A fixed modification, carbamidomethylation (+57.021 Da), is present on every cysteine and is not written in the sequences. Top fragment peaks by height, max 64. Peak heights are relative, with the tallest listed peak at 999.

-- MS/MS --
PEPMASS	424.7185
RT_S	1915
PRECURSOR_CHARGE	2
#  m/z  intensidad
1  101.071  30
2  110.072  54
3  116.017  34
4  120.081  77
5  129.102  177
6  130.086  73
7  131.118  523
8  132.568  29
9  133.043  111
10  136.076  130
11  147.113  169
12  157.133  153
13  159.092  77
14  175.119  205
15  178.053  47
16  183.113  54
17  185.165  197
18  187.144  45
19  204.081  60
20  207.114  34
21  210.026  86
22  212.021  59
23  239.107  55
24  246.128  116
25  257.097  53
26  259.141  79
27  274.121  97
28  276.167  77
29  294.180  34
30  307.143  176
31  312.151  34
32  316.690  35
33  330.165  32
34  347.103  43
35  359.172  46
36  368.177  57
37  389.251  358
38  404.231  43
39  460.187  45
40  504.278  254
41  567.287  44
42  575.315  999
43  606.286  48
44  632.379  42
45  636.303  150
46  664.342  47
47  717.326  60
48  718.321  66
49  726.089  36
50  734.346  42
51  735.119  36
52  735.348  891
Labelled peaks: y1 (175.119) | y2 (276.167) | y3 (389.251) | y4 (504.278) | y5 (575.315) | y6 (735.348) | y6 2+ (368.177) | b2 (274.121) | b4 (460.187) | y2-NH3 (259.141) | y6-NH3 (718.321) | y6-H2O 2+ (359.172) | a2 (246.128) | internal DIT (330.165) | internal CAD (347.103) | imm C(cam) (133.043)
Proposed sequence: LCADITR
Confidence: 0.99
Mods: only the fixed ones; Elemental formula: C34H61N11O12S; Monoisotopic mass: 847.4222 Da; Precursor error: +0.3 ppm; Share of listed intensity explained: 53%; Bonds covered: 6 of 6; Protein match: Protein-arginine deiminase type-4 (PADI4, Q9UM07); Protein positions: 117-123

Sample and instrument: The digesting enzyme was trypsin. The instrument in this experiment was Q Exactive; ions were fragmented by HCD.